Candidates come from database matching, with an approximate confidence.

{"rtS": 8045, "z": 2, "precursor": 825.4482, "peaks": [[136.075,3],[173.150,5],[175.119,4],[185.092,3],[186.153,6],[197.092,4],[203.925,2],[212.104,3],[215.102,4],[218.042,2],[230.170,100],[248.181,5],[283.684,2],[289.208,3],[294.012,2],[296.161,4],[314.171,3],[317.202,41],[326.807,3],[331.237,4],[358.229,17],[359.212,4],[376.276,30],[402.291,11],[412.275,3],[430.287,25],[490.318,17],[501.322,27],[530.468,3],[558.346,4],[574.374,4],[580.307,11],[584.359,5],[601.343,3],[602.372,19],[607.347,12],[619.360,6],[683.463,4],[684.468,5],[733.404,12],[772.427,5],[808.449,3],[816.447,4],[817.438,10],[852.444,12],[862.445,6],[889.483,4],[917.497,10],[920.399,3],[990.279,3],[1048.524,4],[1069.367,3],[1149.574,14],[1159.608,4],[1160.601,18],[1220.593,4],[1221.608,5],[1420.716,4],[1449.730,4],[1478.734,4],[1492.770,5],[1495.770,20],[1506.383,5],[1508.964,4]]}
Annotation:
* 230.170 = cleaved tag
* 289.208 = a1
* 317.202 = b1
* 376.276 = y1
* 402.291 = a2
* 412.275 = b2-H2O
* 430.287 = b2
* 490.318 = y2
* 501.322 = b3
* 574.374 = a4
* 584.359 = b4-H2O
* 602.372 = b4
* 619.360 = y3
* 733.404 = y4
* 816.447 = parent-H2O++
* 862.445 = y5
* 917.497 = b6
* 1048.524 = y6
* 1149.574 = y7
Proposed sequence: [+229.1629]-SLATWENENK[+229.1629] (0.99)
Mods: a TMT 6/10/11-plex tag on the N-terminus and a TMT 6/10/11-plex tag on K10
Formula: C67[13C]8H118N16[15N]2O23
Monoisotopic mass: 1648.8826 Da
Mass error: -0.5 ppm
Share of listed intensity explained: 59%
Protein: Cellular retinoic acid-binding protein 1 (CRABP1, P29762)
Residues: 84-93
Protein's organism: Homo sapiens
Residues whose order the peaks leave open: none

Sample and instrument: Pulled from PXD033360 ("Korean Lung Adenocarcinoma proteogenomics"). The sample originates from Homo sapiens. The sample: material: lung tissue; clinical group: never-smoker lung adenocarcinoma without EGFR or ALK alteration; extract: tryptic peptides, high-pH reversed-phase fraction, global proteome; fraction: 17. Proteolysis was carried out with trypsin. Which instrument and fragmentation? Q Exactive and HCD.